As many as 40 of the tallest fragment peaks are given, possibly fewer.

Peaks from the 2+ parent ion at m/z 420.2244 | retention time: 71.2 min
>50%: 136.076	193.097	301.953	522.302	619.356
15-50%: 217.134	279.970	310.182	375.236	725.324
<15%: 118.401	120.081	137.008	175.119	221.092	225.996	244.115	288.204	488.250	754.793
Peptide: GYPFSLR
Estimated confidence: 99%
Mods: none | Formula: C40H58N10O10 | Error: +0.6 ppm | Explained intensity: 69% | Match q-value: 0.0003 | Residues whose order the peaks leave open: G1-Y2
Assignments: y5 = 619.356; a2 = 193.097; y4 = 522.302; Imm-Y = 136.076; y3 = 375.236; y5 2+ = 310.182; y2 = 288.204; y1 = 175.119; b2 = 221.092; Imm-F = 120.081

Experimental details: The sample was prepared from Arabidopsis thaliana. Sample details: strain: Columbia-0; genotype: wild type. Digestion enzyme: trypsin. MS/MS on Q Exactive HF, fragmentation by HCD.